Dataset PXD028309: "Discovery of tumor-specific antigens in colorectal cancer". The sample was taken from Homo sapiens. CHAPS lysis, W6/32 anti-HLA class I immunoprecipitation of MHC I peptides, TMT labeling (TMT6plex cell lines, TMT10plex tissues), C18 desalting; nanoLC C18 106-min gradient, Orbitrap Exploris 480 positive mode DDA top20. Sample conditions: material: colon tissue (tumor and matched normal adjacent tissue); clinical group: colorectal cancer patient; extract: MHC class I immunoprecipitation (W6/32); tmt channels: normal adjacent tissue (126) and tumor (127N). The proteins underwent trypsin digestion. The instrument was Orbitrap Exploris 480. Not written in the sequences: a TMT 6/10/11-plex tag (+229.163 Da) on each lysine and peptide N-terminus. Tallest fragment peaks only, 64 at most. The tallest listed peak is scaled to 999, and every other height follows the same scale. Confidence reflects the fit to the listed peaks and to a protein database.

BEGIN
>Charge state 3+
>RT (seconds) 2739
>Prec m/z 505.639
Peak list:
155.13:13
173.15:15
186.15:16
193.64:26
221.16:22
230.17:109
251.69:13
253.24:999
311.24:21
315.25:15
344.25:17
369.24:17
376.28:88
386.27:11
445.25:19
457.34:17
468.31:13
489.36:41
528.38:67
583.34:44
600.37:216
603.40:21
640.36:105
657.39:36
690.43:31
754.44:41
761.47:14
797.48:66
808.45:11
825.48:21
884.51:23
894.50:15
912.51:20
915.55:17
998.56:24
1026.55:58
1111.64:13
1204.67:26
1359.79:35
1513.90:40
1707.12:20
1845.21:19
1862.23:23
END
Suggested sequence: RVDGPASNLK
Probability correct: 99%
PTMs: only the fixed ones
Elemental formula: C60[13C]8H117N17[15N]2O19
Calculated mass: 1513.8982 Da
Bonds covered: 8 of 9
Protein: Collagen alpha-3(VI) chain (COL6A3, P12111)
Position in protein: 955-964
Organism: Homo sapiens
Neutral mass: 1513.895 Da
Interpreted peaks: {"193.64": "b1^2+", "230.17": "whole tag", "376.28": "y1", "386.27": "b1", "457.34": "a2", "468.31": "b2-NH3", "489.36": "y2", "583.34": "b3-NH3", "600.37": "b3", "603.40": "y3", "640.36": "b4-NH3", "657.39": "b4", "690.43": "y4", "754.44": "b5", "761.47": "y5", "797.48": "a6", "808.45": "b6-NH3", "825.48": "b6", "884.51": "a7", "894.50": "b7-H2O", "912.51": "b7", "915.55": "y7", "998.56": "a8", "1026.55": "b8"}